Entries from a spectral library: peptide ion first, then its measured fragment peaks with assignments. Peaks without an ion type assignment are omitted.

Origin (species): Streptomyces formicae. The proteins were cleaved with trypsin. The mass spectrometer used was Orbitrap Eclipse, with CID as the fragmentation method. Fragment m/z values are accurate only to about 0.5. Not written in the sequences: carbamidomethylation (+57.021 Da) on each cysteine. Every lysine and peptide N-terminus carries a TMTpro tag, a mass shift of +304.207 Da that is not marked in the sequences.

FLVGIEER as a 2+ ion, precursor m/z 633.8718
'963.56' '999' b6
'304.16' '429' y2
'1092.60' '331' b7
'624.77' '328' precursor-18^2
'452.25' '211' b1
'664.40' '204' b3
'565.41' '191' b2
'834.56' '186' b5
'815.44' '185' y7
'964.54' '124' b6 13C
'603.23' '107' y5
'702.40' '105' y6
'721.44' '104' b4
'816.44' '82' y7 13C
'424.25' '54' a1
'1093.62' '43' b7 13C
'287.04' '40' y2-17
Confidence: confident

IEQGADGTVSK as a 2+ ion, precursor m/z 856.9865
'795.54' '999' y5
'918.52' '863' b6
'1295.67' '387' y10
'847.92' '318' precursor-18^2
'538.38' '310' y2
'1038.58' '249' y8
'418.33' '239' b1
'1175.57' '233' b9
'547.38' '195' b2
'675.39' '177' b3
'1262.59' '159' b10
'910.54' '134' y6
'451.36' '134' y1
'1166.61' '123' y9
'803.45' '123' b5
'1149.61' '119' y9-17
'1076.51' '114' b8
'1277.60' '107' y10-18
'637.42' '105' y3
'919.49' '95' b6 13C
'390.37' '87' a1
'1021.42' '74' y8-17
'796.40' '74' y5 13C
'732.43' '74' b4
'1244.60' '70' b10-18
'1157.57' '65' b9-18
'452.24' '51' y1 13C
'981.51' '48' y7
'1148.68' '47' y9-18
Confidence: confident

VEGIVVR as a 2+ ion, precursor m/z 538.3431
'901.52' '999' b6
'802.44' '975' b5
'703.41' '773' b4
'543.36' '628' y5
'529.29' '568' precursor-18^2
'404.30' '519' b1
'672.36' '447' y6
'526.36' '364' y5-17
'533.37' '350' b2
'175.09' '318' y1
'257.09' '212' y2-17
'673.48' '126' y6 13C
'505.22' '123' a2
'356.22' '122' y3-17
'376.26' '94' a1
Confidence: confident